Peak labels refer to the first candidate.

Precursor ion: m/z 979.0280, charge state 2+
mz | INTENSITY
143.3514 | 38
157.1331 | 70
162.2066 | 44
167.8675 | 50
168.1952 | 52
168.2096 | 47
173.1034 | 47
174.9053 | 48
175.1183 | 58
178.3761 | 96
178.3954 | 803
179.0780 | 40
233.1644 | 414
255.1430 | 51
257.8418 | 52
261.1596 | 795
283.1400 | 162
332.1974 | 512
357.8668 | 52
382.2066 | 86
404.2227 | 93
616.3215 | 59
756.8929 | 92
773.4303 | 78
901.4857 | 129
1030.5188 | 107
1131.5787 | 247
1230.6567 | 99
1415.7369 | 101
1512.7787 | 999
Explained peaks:
  175.1183 y1
  404.2227 y3
  773.4303 y6
  901.4857 y7
  1030.5188 y8
  1131.5787 y9
  1230.6567 y10
  1415.7369 y12
  1512.7787 y13
  756.8929 y13++
  261.1596 b2
  332.1974 b3
  233.1644 a2
  283.1400 PGQ internal
  382.2066 PGQV internal
Plausible peptides:
1) FIAIPGQVTEQQQLQTR: secure, 99%
PTMs: none | Chemical formula: C86H141N25O27 | Matched intensity: 72% | Bonds covered: 11 of 16 | From protein: Sialidase-2 (NEU2, Q9Y3R4) | Position in protein: 102-118

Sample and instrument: Sample species: Homo sapiens. Enzymatic digestion was performed using trypsin. The spectra come from Orbitrap Fusion Lumos, and fragmentation was by HCD.